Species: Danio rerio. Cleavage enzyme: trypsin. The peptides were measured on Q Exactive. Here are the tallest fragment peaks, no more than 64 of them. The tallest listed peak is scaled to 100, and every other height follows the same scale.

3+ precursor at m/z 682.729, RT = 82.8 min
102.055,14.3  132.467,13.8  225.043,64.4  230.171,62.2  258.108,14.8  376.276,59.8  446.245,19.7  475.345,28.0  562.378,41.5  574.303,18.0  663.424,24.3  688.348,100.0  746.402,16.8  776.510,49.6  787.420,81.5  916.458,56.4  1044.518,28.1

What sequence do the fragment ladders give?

Precursor: m/z 682.729; charge: 3+; neutral mass: 2045.165 Da.

y-ion series, C-terminus onward, starting at 19.018 (water plus a proton):
y1 376.276: +357.258 = K(+229.16)
y2 475.345: +99.069 = V
y3 562.378: +87.033 = S
y4 663.424: +101.046 = T
y5 776.510: +113.086 = L/I
Last y ion to MH+: 1269.66 = a gap that this step does not resolve

In the b series, reading runs from the N-terminus and begins at a proton (1.007):
b2 446.245: +445.238 = maybe D + T, or E + S, after taking off the terminal +229.16; order not shown
b3 574.303: +128.058 = Q
b4 688.348: +114.045 = N
b5 787.420: +99.072 = V
b6 916.458: +129.038 = E
b7 1044.518: +128.060 = Q

The complement of y 776.510 lies 226.15 from b 1044.518: maybe L/I + L/I

The steps fix <445.238>QNVEQ<226.15>LTSVK(tmt), where a mass stands for residues that they leave open. I and L are not distinguished.

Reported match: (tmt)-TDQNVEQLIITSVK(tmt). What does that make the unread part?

445.238 Da is (tmt)-TD, whose residues add up to 445.238.
226.15 Da is LI, whose residues add up to 226.168.
Total: 2045.177 Da calculated, 2045.165 Da from the precursor.

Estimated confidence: 99%
Assigned peaks: 376.28: y1 | 475.35: y2 | 562.38: y3 | 663.42: y4 | 776.51: y5 | 446.25: b2 | 574.30: b3 | 688.35: b4 | 787.42: b5 | 916.46: b6 | 1044.52: b7 | 258.11: int. EQ | 102.06: imm(E) | 230.17: tag ion